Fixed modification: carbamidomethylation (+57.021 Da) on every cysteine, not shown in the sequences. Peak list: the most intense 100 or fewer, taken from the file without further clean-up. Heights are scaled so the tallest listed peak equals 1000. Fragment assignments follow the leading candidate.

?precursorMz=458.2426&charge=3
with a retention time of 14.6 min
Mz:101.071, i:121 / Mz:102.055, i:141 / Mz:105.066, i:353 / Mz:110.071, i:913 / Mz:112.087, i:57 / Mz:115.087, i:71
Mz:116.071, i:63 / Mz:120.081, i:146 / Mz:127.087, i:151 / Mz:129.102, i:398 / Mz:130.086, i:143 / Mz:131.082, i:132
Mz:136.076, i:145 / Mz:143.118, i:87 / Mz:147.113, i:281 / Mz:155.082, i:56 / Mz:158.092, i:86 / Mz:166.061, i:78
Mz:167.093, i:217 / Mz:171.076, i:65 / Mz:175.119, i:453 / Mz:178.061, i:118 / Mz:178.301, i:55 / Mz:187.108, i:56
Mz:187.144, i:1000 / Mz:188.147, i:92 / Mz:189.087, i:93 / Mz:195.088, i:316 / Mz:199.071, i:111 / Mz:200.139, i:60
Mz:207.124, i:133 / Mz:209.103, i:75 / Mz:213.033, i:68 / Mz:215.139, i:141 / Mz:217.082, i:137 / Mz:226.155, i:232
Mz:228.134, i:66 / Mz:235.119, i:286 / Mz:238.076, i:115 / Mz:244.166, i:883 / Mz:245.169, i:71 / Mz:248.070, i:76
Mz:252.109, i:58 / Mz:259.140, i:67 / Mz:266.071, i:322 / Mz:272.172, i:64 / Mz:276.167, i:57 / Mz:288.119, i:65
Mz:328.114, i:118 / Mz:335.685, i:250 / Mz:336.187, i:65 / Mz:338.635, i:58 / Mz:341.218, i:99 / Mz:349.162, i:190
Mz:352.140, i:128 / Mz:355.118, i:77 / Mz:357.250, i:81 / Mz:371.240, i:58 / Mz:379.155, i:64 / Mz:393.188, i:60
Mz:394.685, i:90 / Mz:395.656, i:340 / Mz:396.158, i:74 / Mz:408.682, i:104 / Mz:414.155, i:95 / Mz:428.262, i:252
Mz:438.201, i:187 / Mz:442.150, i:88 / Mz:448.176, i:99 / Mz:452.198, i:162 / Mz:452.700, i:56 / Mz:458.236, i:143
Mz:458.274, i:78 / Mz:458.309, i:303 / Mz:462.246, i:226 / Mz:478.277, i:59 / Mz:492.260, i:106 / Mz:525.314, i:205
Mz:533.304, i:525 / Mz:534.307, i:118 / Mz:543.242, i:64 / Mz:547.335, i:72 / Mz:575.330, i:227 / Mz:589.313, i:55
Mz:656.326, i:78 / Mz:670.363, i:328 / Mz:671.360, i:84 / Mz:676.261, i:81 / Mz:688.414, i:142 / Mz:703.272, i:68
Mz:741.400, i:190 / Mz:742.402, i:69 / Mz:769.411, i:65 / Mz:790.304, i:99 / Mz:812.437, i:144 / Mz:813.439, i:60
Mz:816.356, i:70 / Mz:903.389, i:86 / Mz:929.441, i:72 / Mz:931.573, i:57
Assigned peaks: 147.113 is y1 +K; 244.166 is y2 +P; 357.250 is y3 +L; 931.573 is y8; 248.070 is b2 +SC; 442.150 is b4 +GH; 676.261 is b6 +PH; 338.635 is b6 2+; 790.304 is b7 +N; 395.656 is b7 2+; 903.389 is b8 +L; 452.198 is b8 2+; 129.102 is y1-H2O; 130.086 is y1-NH3; 226.155 is y2-H2O; 414.155 is a4; 341.218 is internal NLL; 349.162 is internal PHN; 355.118 is internal CGH; 462.246 is internal PHNL; 478.277 is internal HNLL; 575.330 is internal PHNLL; 688.414 is internal PHNLLL; 110.071 is Imm-H; 245.169 is y2 isotope; 396.158 is b7 2+ isotope; 452.700 is b8 2+ isotope
Best candidate: SCGHPHNLLLPK 99%
Formula: C60H97N19O16S
Calculated mass: 1371.7081 Da
Share of listed intensity explained: 34%
Cleavages seen: 8 of 11
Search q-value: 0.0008
Precursor neutral mass: 1371.706 Da
Probable second peptide in the scan: TIESEAAHGTVTR, 3+, precursor 457.90. Ions: 175.119 is y1; 215.139 is b2; 276.167 is y2; 533.304 is y5; 670.363 is y6; 741.400 is y7; 812.437 is y8

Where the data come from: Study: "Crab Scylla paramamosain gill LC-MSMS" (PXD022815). Sample origin: Scylla paramamosain. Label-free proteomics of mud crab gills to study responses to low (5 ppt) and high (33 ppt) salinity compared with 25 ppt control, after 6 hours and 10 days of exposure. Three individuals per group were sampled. Digest: trypsin. Instrument and fragmentation method: Orbitrap Fusion Lumos, HCD.